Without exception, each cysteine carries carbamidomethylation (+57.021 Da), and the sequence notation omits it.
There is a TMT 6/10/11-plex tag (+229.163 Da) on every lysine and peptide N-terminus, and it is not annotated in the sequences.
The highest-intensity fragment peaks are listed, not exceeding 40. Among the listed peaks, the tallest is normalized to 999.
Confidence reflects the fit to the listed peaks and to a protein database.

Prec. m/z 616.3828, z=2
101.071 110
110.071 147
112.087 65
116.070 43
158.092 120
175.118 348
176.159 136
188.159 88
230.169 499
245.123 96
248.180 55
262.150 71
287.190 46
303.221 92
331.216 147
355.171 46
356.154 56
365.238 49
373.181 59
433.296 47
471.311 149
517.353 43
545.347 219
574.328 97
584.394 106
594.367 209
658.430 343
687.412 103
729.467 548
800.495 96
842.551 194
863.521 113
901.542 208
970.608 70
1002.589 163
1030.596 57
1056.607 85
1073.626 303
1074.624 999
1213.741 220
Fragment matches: 175.118 is y1; 262.150 is y2; 574.328 is y5; 687.412 is y6; 800.495 is y7; 901.542 is y8; 331.216 is b1; 545.347 is b3; 658.430 is b4; 729.467 is b5; 842.551 is b6; 970.608 is b7; 158.092 is y1-NH3; 245.123 is y2-NH3; 373.181 is y3-NH3; 303.221 is a1; 517.353 is a3; 101.071 is imm Q; 112.087 is imm R-NH3; 230.169 is tag ion
Assignment: TTLLALQSR, 99%
Modified residues: only the fixed ones; Chemical formula: C51[13C]4H99N14[15N]O16; Mass error: +0.9 ppm; Matched intensity: 53%; Protein's organism: Nematostella vectensis; Neutral mass: 1230.751 Da

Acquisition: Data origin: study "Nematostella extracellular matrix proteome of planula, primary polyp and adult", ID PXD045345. Species sampled: Nematostella vectensis. Experimental condition: material: decellularized mesoglea (extracellular matrix). Cleavage enzyme: trypsin. Mass spectrometer used: Q Exactive.